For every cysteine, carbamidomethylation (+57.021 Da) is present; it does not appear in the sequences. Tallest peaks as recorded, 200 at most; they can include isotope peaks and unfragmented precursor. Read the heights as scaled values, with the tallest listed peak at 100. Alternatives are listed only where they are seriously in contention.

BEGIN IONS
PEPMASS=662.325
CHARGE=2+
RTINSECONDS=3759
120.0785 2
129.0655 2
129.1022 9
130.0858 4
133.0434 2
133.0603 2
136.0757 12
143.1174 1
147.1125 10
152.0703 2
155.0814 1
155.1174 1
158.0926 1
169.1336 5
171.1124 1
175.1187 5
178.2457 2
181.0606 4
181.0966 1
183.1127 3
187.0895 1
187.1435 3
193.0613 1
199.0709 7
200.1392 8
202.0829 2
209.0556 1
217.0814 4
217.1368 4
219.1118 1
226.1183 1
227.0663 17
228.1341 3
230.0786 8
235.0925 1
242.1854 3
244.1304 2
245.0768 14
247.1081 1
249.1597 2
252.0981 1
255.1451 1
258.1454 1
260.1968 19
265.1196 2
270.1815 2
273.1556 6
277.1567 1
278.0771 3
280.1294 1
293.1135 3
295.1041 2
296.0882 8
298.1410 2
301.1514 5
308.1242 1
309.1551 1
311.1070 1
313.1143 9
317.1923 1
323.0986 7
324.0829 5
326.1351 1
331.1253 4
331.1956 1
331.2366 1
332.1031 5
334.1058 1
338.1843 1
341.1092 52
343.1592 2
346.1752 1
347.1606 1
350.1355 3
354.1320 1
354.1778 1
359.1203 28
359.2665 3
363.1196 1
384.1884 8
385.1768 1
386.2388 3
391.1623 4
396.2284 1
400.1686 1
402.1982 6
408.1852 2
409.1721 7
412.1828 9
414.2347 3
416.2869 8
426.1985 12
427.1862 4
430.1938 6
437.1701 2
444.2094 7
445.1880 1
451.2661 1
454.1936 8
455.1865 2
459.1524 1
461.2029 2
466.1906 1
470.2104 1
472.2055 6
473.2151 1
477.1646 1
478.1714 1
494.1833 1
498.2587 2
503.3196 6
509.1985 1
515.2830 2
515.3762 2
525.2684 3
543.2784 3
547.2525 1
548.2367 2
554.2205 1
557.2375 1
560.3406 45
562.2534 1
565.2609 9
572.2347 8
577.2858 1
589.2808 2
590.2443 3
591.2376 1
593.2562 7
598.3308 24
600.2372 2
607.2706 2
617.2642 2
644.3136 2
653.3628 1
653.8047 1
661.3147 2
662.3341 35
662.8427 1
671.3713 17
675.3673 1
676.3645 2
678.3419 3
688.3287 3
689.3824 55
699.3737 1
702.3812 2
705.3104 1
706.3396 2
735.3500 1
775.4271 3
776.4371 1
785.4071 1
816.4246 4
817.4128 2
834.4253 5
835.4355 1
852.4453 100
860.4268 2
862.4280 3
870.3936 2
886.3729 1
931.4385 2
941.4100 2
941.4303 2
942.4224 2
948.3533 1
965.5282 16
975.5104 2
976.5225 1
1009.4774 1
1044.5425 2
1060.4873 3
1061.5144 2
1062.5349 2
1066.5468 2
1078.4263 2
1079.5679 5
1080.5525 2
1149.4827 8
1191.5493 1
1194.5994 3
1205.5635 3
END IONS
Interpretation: EDNLYEGSGVLK
ID confidence: 0.99
Modified residues: none
Bond coverage: 11 of 11
Measured neutral mass: 1322.635 Da
Residues the ladder does not order: none
Marked peaks: 129.1022 y1-H2O, 130.0858 y1-NH3, 136.0757 Imm-Y, 147.1125 y1, 200.1392 NL-CO internal, 202.0829 GSG internal, 217.0814 a2, 226.1183 SGV-H2O internal, 227.0663 b2-H2O, 228.1341 NL internal, 230.0786 DN internal, 242.1854 y2-H2O, 244.1304 SGV internal, 245.0768 b2, 249.1597 LY-CO internal, 260.1968 y2, 265.1196 YE-CO internal, 270.1815 GVL internal, 277.1567 LY internal, 293.1135 YE internal, 301.1514 GSGV internal, 331.1253 a3, 341.1092 b3-H2O, 343.1592 DNL internal, 350.1355 YEG internal, 359.1203 b3, 359.2665 y3, 416.2869 y4, 437.1701 YEGS internal, 444.2094 a4, 454.1936 b4-H2O, 472.2055 b4, 503.3196 y5, 560.3406 y6, 671.3713 y7-H2O, 689.3824 y7, 852.4453 y8, 948.3533 b9-NH3, 965.5282 y9, 1079.5679 y10, 1194.5994 y11

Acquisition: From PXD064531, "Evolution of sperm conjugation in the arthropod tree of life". The sample: organism: Cuerna striata; material: spermatostyles (pooled from several males); extract: SDS-PAGE gel slice, in-gel tryptic digest; fraction: gel slice 2. Cleavage enzyme: trypsin. Acquisition instrument: Orbitrap Fusion Lumos.